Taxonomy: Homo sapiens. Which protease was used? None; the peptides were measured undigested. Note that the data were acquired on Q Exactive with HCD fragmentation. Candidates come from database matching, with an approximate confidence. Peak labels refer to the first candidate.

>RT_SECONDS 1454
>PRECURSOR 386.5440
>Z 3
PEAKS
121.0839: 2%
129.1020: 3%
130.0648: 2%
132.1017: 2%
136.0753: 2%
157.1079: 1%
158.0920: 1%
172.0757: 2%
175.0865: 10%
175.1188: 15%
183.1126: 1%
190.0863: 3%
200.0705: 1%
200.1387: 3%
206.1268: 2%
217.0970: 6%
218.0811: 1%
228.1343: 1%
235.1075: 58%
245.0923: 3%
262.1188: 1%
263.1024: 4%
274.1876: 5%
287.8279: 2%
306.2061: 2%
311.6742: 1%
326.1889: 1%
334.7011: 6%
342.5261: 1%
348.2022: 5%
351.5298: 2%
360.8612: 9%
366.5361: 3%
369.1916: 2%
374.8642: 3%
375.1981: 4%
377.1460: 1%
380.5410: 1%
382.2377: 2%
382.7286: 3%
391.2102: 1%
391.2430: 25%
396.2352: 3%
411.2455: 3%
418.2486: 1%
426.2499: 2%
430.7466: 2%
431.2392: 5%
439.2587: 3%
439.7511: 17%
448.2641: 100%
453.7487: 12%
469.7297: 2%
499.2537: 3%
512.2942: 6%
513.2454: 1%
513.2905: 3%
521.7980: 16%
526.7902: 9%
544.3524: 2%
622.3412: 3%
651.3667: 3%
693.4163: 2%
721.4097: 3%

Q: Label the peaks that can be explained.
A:
y1-H2O	157.1079
y1-NH3	158.0920
y1	175.1188
internal NL-CO	200.1387
y3++	206.1268
internal NL	228.1343
a2	235.1075
b2-H2O	245.0923
internal FN	262.1188
b2	263.1024
y2	274.1876
y5-NH3++	326.1889
y5++	334.7011
y8+++	348.2022
b3	377.1460
precursor-H2O+++	380.5410
y6-H2O++	382.2377
y6-NH3++	382.7286
y6++	391.2430
y3	411.2455
y7-H2O++	439.2587
y7-NH3++	439.7511
y7++	448.2641
y4	512.2942
y8-NH3++	513.2905
y8++	521.7980
y5-NH3	651.3667

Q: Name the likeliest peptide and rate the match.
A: DFNLRTHVR [high, 99%]